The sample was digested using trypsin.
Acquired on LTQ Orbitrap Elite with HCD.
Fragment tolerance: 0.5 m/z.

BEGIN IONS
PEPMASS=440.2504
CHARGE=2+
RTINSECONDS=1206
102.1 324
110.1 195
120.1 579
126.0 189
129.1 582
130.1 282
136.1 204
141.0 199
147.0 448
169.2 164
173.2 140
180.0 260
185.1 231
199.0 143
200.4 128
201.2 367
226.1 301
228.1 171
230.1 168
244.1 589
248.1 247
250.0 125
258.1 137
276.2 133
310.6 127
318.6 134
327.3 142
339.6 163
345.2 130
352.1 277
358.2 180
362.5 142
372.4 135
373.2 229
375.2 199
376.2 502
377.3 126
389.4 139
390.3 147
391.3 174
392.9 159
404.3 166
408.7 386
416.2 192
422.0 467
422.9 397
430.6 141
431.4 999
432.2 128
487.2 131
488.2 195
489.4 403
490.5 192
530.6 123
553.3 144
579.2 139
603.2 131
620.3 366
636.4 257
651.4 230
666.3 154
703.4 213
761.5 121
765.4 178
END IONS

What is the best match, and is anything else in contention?
ENFLKTK (prob. 98%)

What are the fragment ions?
431.4 → p-H2O 2+
244.1 → b2
129.1 → y1-H2O
120.1 → imm(F)
376.2 → y3
147.0 → y1
489.4 → y4
102.1 → a1
226.1 → b2-H2O
636.4 → y5
248.1 → y2
373.2 → b3-H2O
391.3 → b3
487.2 → b4-NH3
377.3 → y3 13C

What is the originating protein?
Sporulation protein YtfJ (Ccel_0378, B8I5U6, Ruminiclostridium cellulolyticum), residues 19 to 25.